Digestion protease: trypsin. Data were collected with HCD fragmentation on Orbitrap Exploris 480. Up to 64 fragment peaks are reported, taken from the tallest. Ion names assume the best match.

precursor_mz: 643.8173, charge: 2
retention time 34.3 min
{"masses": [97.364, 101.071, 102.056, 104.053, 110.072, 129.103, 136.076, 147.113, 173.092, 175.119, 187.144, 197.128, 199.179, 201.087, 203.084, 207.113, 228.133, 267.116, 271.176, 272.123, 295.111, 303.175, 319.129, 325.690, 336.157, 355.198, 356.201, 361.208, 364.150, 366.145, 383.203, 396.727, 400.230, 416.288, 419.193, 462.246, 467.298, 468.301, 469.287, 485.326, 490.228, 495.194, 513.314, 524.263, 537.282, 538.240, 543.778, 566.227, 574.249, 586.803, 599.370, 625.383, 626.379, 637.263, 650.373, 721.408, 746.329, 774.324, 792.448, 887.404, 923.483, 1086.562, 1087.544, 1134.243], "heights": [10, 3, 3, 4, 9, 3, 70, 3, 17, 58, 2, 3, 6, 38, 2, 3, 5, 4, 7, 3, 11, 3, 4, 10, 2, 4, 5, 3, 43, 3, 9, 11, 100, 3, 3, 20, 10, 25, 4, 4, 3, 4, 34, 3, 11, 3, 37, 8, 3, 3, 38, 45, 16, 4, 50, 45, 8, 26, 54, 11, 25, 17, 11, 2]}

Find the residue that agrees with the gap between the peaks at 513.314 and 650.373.
Gap: 137.059 | Match: histidine (H) | Residue mass: 137.059

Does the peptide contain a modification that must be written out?
No modifications to list.

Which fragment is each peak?
102.056 is imm E | 104.053 is imm M | 110.072 is imm H | 136.076 is imm Y | 173.092 is a2 | 175.119 is y1 | 201.087 is b2 | 203.084 is int MA | 267.116 is int YM-CO | 295.111 is int YM | 303.175 is y3 | 325.690 is y6 2+ | 336.157 is a3 | 361.208 is y7 2+ | 364.150 is b3 | 366.145 is int YMA | 383.203 is y4-NH3 | 396.727 is y8 2+ | 400.230 is y4 | 462.246 is y9 2+ | 495.194 is b4 | 513.314 is y5 | 543.778 is y10 2+ | 566.227 is b5 | 637.263 is b6 | 650.373 is y6 | 721.408 is y7 | 746.329 is a7 | 774.324 is b7 | 792.448 is y8 | 887.404 is b8 | 923.483 is y9

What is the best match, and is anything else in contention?
AEYMAAHIPGAR (prob. 99%)

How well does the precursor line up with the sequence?
The error is -2.9 ppm, given a calculated m/z of 643.8191.

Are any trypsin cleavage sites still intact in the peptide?
Missed sites: 0.